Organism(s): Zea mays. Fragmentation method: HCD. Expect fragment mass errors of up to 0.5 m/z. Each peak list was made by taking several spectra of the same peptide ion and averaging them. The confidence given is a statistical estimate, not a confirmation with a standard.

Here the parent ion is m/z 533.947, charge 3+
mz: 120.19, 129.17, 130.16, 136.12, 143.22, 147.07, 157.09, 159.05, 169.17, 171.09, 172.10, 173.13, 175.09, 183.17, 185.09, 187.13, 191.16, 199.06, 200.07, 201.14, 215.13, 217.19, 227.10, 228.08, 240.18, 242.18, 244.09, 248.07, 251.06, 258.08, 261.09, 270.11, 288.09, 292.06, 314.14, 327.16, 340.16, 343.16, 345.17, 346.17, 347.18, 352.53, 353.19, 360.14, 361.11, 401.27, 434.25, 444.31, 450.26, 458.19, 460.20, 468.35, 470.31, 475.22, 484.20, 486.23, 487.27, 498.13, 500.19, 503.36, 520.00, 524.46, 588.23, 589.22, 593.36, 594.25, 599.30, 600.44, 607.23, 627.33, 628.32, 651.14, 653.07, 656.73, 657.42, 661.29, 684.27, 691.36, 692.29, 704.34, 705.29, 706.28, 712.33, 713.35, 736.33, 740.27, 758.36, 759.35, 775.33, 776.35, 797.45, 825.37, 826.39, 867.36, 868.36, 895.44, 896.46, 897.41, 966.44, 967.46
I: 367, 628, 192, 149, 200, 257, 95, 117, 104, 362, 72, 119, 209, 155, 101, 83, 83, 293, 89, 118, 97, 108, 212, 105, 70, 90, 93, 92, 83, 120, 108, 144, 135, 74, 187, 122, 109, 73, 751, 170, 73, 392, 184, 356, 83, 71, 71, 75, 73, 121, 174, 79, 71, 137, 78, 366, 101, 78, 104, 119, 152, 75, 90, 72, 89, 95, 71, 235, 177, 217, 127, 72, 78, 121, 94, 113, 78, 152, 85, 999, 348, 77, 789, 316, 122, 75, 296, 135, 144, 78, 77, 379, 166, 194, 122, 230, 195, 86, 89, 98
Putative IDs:
#1 KEEVPELAPFDPTK: 99%
Mods: none
Molecular formula: C73H114N16O24
Matched intensity: 40%
Bond coverage: 11 of 13
Order not fixed by the main ion series: E3-V4, P9-F10
Marked peaks:
- y(1), 147.07
- y(2), 248.07
- y(3), 345.17
- y(4), 460.20
- y(6), 704.34
- y(7), 775.33
- y(13)^2+, 736.33
- b(2), 258.08
- b(4), 486.23
- b(5)^2+, 292.06
- b(6), 712.33
- b(7), 825.37
- y(1)-18, 129.17
- y(3)-18, 327.16
- b(2)-18, 240.18
- y(5) or y(11)^2+, 607.23
- immonium F, 120.19
- b(4) 13C, 487.27
- y(6) 13C, 705.29
- b(6) 13C, 713.35
- y(7) 13C, 776.35
- b(7) 13C, 826.39